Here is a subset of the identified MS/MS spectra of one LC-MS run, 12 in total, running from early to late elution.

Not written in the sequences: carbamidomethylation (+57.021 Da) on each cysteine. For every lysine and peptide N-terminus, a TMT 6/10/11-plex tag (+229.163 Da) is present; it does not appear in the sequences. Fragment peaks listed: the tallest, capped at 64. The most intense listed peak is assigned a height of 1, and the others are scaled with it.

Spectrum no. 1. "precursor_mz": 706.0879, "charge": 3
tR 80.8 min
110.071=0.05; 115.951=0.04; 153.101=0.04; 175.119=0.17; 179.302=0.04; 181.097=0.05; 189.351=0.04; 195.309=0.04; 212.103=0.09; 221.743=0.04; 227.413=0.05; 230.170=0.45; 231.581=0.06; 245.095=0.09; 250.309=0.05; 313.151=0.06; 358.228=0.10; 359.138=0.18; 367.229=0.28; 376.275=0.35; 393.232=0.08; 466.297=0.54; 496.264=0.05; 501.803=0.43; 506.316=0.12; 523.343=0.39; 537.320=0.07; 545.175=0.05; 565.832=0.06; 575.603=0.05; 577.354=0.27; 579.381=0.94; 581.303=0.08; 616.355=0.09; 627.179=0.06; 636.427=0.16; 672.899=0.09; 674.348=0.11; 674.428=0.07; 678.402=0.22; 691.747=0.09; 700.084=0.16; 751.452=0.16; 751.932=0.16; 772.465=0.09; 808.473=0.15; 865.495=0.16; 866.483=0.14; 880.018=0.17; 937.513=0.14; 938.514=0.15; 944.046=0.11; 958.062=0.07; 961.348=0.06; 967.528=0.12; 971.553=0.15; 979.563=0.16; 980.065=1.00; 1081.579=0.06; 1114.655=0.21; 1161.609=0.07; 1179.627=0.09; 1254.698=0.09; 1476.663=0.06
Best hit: QATKDAGTITGLNVLR (99%)
Interpreted peaks:
175.119 → y1
772.465 → y7
1114.655 → y11
880.018 → y15^2
358.228 → b1
501.803 → b5^2
537.320 → b6^2
565.832 → b7^2
616.355 → b8^2
672.899 → b9^2
751.932 → b11^2
808.473 → b12^2
865.495 → b13^2
700.084 → prec-H2O^3
230.170 → tag ion
Likely interfering peptide: HVIPM[Oxidation]NPNTDDLFK (3+), giving y1 376.275, b2 466.297, y2 523.343, b3 579.381, y3 636.427, y4 751.452, y5 866.483, b6 937.513, y6 967.528, y7 1081.579

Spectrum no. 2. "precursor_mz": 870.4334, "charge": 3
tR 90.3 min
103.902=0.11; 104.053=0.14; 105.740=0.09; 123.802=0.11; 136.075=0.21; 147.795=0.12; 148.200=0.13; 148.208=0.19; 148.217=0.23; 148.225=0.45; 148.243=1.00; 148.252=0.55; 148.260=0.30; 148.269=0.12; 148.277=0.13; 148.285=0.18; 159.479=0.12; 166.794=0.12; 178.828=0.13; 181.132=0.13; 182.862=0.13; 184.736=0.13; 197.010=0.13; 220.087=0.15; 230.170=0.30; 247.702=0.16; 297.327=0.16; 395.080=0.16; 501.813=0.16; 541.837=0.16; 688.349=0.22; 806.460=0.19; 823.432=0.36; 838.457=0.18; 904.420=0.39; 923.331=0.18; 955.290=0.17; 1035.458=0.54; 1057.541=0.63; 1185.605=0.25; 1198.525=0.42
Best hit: NGGETSEMYLIQPHSSITPYR (90%)
Interpreted peaks:
823.432 → y7
1057.541 → y9
1185.605 → y10
688.349 → b5
904.420 → b7
1035.458 → b8
1198.525 → b9
104.053 → imm M
136.075 → imm Y
230.170 → tag ion

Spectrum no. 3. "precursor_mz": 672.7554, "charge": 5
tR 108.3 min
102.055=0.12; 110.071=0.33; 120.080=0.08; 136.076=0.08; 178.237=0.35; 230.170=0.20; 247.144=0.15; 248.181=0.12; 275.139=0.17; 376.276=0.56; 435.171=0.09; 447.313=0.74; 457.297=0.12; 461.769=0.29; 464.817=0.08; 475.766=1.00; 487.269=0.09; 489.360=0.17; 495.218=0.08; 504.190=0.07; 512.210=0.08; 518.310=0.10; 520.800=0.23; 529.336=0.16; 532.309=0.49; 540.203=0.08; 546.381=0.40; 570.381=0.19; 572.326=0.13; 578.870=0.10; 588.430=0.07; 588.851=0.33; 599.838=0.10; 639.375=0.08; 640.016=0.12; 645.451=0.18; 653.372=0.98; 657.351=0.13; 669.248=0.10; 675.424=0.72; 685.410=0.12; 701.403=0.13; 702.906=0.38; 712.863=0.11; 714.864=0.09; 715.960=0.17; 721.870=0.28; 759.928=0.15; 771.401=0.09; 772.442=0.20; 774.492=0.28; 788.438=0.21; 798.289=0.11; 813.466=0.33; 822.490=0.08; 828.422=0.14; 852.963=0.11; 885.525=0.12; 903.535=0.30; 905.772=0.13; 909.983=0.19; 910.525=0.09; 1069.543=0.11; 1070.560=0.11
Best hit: AGVLAGDHLIEVNGENVEDASHEEVVAK (99%)
Interpreted peaks:
376.276 → y1
447.313 → y2
546.381 → y3
645.451 → y4
774.492 → y5
903.535 → y6
520.800 → y7^2
599.838 → y9^2
657.351 → y10^2
721.870 → y11^2
771.401 → y12^2
828.422 → y13^2
457.297 → b3
570.381 → b4
813.466 → b7
475.766 → b8^2
532.309 → b9^2
588.851 → b10^2
653.372 → b11^2
702.906 → b12^2
759.928 → b13^2
788.438 → b14^2
852.963 → b15^2
909.983 → b16^2
905.772 → b24^3
885.525 → y6-H2O
712.863 → y11-H2O^2
495.218 → int(HEEV)
102.055 → imm E
110.071 → imm H
230.170 → tag ion

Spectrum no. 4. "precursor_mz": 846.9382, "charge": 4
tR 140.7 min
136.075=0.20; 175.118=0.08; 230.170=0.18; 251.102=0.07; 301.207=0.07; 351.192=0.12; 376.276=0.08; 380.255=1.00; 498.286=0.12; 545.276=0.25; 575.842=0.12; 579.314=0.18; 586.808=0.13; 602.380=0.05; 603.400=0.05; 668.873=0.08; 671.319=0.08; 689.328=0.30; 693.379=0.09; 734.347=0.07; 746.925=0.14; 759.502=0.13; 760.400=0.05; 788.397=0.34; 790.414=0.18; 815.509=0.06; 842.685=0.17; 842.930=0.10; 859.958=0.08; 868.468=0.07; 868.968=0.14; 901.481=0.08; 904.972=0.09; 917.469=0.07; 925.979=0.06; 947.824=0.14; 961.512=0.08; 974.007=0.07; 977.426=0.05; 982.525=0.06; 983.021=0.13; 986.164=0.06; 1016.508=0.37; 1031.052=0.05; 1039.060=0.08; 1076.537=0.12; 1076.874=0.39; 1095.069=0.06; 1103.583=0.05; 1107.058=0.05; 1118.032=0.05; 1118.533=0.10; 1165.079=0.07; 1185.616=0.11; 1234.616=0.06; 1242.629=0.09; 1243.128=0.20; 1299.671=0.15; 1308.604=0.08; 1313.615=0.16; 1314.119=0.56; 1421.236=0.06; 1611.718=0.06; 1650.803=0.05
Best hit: AEDGSVIDYELIDQDARDLYDAGVKR (99%)
Interpreted peaks:
175.118 → y1
759.502 → y5
380.255 → y5^2
575.842 → y8^2
746.925 → y11^2
498.286 → y11^3
868.468 → y13^2
579.314 → y13^3
925.979 → y14^2
982.525 → y15^2
1039.060 → y16^2
1103.583 → y17^2
790.414 → y18^3
1242.629 → y19^2
301.207 → b1
545.276 → b3
689.328 → b5
788.397 → b6
901.481 → b7
1016.508 → b8
1308.604 → b10
1118.032 → b18^2
1313.615 → b21^2
859.958 → y13-NH3^2
917.469 → y14-NH3^2
974.007 → y15-NH3^2
1095.069 → y17-NH3^2
671.319 → b5-H2O
760.400 → a6
842.685 → prec-NH3^4
136.075 → imm Y
230.170 → tag ion
842.930 → prec-NH3^4 13C
983.021 → y15^2 13C
1118.533 → b18^2 13C
1243.128 → y19^2 13C

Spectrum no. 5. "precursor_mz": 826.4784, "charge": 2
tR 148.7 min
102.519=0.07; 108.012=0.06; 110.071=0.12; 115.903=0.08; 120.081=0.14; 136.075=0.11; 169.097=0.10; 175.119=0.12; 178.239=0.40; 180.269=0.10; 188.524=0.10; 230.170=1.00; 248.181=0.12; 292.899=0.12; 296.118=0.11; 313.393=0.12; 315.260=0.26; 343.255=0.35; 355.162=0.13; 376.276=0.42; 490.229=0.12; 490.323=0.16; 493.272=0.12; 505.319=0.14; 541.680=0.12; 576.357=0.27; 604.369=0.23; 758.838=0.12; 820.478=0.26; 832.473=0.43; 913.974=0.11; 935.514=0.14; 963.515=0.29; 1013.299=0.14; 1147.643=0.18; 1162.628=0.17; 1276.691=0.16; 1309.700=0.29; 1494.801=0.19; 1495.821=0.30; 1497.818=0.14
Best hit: IFGGLDMLAEK (99%)
Interpreted peaks:
376.276 → y1
505.319 → y2
576.357 → y3
820.478 → y5
935.514 → y6
1162.628 → y9
1309.700 → y10
343.255 → b1
490.323 → b2
604.369 → b4
832.473 → b6
963.515 → b7
1147.643 → b9
1276.691 → b10
315.260 → a1
120.081 → imm F
230.170 → tag ion

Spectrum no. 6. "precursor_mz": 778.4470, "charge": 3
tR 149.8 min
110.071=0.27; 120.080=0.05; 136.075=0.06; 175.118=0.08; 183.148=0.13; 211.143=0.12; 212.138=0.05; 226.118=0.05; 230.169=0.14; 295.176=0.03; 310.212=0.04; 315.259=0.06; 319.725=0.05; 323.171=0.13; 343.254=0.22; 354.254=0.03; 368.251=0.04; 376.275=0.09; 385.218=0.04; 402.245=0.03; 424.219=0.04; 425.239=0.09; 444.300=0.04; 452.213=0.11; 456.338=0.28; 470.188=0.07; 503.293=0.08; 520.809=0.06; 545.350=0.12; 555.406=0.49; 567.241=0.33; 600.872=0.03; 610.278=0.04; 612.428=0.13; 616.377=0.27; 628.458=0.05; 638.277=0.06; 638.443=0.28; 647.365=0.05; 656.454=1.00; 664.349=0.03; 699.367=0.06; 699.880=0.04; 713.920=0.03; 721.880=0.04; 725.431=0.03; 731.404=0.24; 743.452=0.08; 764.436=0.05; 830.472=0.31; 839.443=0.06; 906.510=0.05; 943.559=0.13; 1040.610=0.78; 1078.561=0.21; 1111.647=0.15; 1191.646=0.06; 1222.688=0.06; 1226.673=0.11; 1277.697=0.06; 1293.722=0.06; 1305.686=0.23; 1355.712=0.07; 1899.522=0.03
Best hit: ILVTPPQEDAPLVDITNIR (99%)
Interpreted peaks:
175.118 → y1
402.245 → y3
503.293 → y4
616.377 → y5
731.404 → y6
830.472 → y7
943.559 → y8
1040.610 → y9
520.809 → y9^2
1111.647 → y10
1226.673 → y11
1355.712 → y12
839.443 → y15^2
343.254 → b1
456.338 → b2
555.406 → b3
656.454 → b4
1222.688 → b9
1293.722 → b10
385.218 → y3-NH3
638.443 → b4-H2O
315.259 → a1
628.458 → a4
183.148 → int(PL-CO)
211.143 → int(PL)
226.118 → int(PQ)
310.212 → int(PLV)
323.171 → int(PPQ)
424.219 → int(TPPQ)
425.239 → int(PLVD)
452.213 → int(PPQE)
470.188 → int(PQED)
567.241 → int(PPQED)
638.277 → int(PPQEDA)
230.169 → tag ion

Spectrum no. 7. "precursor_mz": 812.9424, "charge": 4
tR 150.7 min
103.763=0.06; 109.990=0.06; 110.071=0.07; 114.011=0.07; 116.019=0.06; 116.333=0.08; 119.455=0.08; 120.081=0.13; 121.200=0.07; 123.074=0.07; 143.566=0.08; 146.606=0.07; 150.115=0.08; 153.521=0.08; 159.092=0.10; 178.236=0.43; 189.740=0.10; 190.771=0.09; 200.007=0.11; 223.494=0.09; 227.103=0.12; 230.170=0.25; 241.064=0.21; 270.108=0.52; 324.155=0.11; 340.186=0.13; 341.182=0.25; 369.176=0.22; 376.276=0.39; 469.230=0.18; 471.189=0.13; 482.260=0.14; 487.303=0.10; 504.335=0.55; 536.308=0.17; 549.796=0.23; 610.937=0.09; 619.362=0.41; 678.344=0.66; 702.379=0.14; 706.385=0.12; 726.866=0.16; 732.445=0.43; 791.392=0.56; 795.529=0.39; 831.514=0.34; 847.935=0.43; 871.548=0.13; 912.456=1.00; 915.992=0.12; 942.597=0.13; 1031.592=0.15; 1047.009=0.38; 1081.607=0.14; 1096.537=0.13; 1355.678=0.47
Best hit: ILFHGEGDQEPELEPGDVIIVLDQK (99%)
Interpreted peaks:
376.276 → y1
504.335 → y2
619.362 → y3
732.445 → y4
831.514 → y5
549.796 → b8^2
1355.678 → b10
678.344 → b10^2
726.866 → b11^2
791.392 → b12^2
847.935 → b13^2
912.456 → b14^2
1047.009 → b17^2
1096.537 → b18^2
227.103 → int(EP)
270.108 → int(PGD)
340.186 → int(PEL)
369.176 → int(PGDV)
469.230 → int(EPEL)
482.260 → int(PGDVI)
110.071 → imm H
120.081 → imm F
230.170 → tag ion

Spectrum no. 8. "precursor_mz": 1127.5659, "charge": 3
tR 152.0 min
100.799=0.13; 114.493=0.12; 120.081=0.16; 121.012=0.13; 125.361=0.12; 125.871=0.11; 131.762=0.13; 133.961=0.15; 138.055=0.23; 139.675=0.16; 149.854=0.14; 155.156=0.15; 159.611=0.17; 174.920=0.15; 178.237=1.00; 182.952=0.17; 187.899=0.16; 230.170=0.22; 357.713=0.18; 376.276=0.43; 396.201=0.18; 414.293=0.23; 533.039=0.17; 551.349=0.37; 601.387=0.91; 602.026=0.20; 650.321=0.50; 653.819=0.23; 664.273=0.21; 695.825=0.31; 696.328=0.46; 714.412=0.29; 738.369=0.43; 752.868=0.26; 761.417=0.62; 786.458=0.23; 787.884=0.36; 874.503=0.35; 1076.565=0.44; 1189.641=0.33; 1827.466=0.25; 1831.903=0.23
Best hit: AIHYALDCCGLAGGVEQFISDICPQK (90%)
Interpreted peaks:
376.276 → y1
601.387 → y3
761.417 → y4
874.503 → y5
1076.565 → y7
1189.641 → y8
414.293 → b2
551.349 → b3
714.412 → b4
357.713 → b4^2
695.825 → b10^2
787.884 → b12^2
120.081 → imm F
230.170 → tag ion
696.328 → b10^2 13C

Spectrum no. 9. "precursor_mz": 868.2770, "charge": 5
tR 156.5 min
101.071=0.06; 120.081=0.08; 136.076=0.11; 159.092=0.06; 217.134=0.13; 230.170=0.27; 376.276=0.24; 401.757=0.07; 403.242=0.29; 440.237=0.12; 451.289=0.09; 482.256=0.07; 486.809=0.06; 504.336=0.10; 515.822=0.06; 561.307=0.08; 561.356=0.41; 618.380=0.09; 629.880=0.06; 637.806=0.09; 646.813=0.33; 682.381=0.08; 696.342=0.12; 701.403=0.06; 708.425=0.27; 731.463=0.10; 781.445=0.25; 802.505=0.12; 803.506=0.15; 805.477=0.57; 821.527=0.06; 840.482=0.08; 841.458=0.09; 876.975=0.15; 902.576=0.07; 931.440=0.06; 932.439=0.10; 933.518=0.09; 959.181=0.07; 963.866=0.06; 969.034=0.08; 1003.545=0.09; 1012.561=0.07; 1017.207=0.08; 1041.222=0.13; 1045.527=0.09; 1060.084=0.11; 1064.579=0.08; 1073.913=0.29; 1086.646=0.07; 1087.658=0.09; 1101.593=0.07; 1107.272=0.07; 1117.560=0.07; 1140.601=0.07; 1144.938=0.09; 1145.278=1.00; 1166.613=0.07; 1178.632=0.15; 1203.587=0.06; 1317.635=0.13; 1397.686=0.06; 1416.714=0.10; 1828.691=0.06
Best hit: YSTDVSVDEVKALASLMTYKCAVVDVPFGGAK (90%)
Interpreted peaks:
376.276 → y1
504.336 → y3
561.356 → y4
708.425 → y5
805.477 → y6
403.242 → y6^2
696.342 → b4
841.458 → b11^2
876.975 → b12^2
933.518 → b13^2
969.034 → b14^2
963.866 → b20^3
1017.207 → b21^3
1073.913 → b23^3
1145.278 → b25^3
1003.545 → b15-H2O^2
1060.084 → b16-H2O^2
701.403 → int(DEVK)
120.081 → imm F
136.076 → imm Y
230.170 → tag ion

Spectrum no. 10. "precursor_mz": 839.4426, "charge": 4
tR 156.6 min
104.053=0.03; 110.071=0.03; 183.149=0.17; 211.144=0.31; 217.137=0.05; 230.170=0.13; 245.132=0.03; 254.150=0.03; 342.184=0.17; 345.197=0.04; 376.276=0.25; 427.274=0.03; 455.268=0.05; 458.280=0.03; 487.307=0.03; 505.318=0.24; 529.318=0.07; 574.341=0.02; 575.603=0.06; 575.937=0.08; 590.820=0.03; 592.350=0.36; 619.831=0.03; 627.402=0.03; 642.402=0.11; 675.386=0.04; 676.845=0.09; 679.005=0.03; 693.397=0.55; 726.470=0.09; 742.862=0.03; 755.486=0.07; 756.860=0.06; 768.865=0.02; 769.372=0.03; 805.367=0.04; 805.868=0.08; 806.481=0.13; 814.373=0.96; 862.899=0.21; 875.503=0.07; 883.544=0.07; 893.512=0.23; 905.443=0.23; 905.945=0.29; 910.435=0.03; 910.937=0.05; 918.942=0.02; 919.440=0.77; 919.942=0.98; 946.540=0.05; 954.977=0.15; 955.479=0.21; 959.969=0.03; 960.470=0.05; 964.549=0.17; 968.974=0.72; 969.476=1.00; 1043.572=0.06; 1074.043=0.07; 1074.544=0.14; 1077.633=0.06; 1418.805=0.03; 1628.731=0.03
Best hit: DIAILQCHGDCDPLVPLMIASLTSEK (99%)
Interpreted peaks:
376.276 → y1
505.318 → y2
592.350 → y3
693.397 → y4
806.481 → y5
893.512 → y6
964.549 → y7
1077.633 → y8
1418.805 → y11
345.197 → b1
458.280 → b2
529.318 → b3
642.402 → b4
755.486 → b5
883.544 → b6
1043.572 → b7
590.820 → b8^2
676.845 → b10^2
756.860 → b11^2
814.373 → b12^2
862.899 → b13^2
919.440 → b14^2
968.974 → b15^2
1074.043 → b17^2
487.307 → y2-H2O
574.341 → y3-H2O
675.386 → y4-H2O
875.503 → y6-H2O
946.540 → y7-H2O
805.367 → b12-H2O^2
910.435 → b14-H2O^2
959.969 → b15-H2O^2
960.470 → b15-NH3^2
183.149 → int(PL-CO)
211.144 → int(PL)
217.137 → int(LM-CO)
245.132 → int(LM)
342.184 → int(PLM)
455.268 → int(PLMI)
104.053 → imm M
110.071 → imm H
230.170 → tag ion
805.868 → b12-H2O^2 13C
910.937 → b14-H2O^2 13C
919.942 → b14^2 13C
969.476 → b15^2 13C
1074.544 → b17^2 13C

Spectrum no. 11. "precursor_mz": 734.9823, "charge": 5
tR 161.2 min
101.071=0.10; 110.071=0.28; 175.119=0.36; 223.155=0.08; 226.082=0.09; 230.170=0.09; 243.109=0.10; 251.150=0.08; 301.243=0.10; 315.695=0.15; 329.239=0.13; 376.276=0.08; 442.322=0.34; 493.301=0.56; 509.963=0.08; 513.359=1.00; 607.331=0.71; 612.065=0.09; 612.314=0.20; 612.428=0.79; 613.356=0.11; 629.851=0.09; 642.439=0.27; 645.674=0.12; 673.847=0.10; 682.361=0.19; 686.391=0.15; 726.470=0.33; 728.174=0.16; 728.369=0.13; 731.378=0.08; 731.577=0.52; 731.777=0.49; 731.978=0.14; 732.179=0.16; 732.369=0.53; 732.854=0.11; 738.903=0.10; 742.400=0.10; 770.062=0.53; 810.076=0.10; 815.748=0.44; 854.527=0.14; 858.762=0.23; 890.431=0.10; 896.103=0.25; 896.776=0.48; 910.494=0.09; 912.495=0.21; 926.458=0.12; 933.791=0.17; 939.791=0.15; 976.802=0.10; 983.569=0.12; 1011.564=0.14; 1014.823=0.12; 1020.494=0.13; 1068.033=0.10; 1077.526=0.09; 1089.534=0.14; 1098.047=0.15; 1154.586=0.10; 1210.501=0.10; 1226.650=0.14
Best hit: VLAVNQENEHLMEDYERLASDLLEWIRR (99%)
Interpreted peaks:
175.119 → y1
315.695 → y4^2
493.301 → y7^2
629.851 → y10^2
686.391 → y11^2
509.963 → y12^3
910.494 → y14^2
607.331 → y14^3
645.674 → y15^3
1098.047 → y17^2
732.369 → y17^3
1154.586 → y18^2
770.062 → y18^3
815.748 → y19^3
858.762 → y20^3
896.776 → y21^3
939.791 → y22^3
1020.494 → y24^3
329.239 → b1
442.322 → b2
513.359 → b3
612.428 → b4
726.470 → b5
854.527 → b6
983.569 → b7
1226.650 → b9
682.361 → b10^2
738.903 → b11^2
926.458 → b14^2
896.103 → b21^3
933.791 → b22^3
613.356 → y4-NH3
742.400 → y5-NH3
1089.534 → y17-NH3^2
673.847 → b10-NH3^2
301.243 → a1
731.378 → prec-H2O^5
731.577 → prec-NH3^5
223.155 → int(HL-CO)
243.109 → int(NQ)
251.150 → int(HL)
101.071 → imm Q
110.071 → imm H
230.170 → tag ion
731.777 → prec-NH3^5 13C
731.978 → prec-NH3^5 13C2
732.179 → prec-NH3^5 13C3

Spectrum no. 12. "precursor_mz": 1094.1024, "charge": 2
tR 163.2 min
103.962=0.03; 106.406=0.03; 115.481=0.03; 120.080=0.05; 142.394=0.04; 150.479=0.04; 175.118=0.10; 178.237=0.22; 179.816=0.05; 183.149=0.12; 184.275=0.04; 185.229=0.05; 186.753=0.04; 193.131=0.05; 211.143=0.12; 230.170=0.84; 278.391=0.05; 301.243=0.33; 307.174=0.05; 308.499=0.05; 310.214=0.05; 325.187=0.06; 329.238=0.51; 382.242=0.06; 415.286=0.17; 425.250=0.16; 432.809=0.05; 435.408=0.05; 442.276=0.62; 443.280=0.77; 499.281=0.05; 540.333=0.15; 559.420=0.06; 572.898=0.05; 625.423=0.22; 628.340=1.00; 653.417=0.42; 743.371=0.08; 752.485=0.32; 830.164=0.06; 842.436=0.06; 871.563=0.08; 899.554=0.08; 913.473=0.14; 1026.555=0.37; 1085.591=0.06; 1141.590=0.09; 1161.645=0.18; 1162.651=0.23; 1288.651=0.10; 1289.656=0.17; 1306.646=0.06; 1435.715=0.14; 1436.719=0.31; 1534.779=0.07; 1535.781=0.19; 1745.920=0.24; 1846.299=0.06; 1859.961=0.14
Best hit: VNPIVFFDIAVDGEPLGR (99%)
Interpreted peaks:
175.118 → y1
442.276 → y4
628.340 → y6
743.371 → y7
842.436 → y8
913.473 → y9
1026.555 → y10
1141.590 → y11
1288.651 → y12
1435.715 → y13
1534.779 → y14
329.238 → b1
443.280 → b2
540.333 → b3
653.417 → b4
752.485 → b5
899.554 → b6
1161.645 → b8
1745.920 → b14
425.250 → y4-NH3
301.243 → a1
415.286 → a2
625.423 → a4
871.563 → a6
1085.591 → prec-NH3^2
183.149 → int(PI-CO)
211.143 → int(PI)
310.214 → int(PIV)
325.187 → int(NPI)
120.080 → imm F
230.170 → tag ion
1162.651 → b8 13C

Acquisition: Sample: Felis catus. Tissue bead-beaten in RIPA, spiked with beta-lactoglobulin, reduced, alkylated, acetone precipitated, trypsin/Lys-C digested, TMT 6-plex labelled, pooled, RP and SCX cleaned; nanoLC-MS/MS on Orbitrap Fusion Lumos, three injections per TMT set. Experimental condition: material: kidney medulla. Proteolysis was carried out with trypsin. The measurements were made on Orbitrap Fusion Lumos.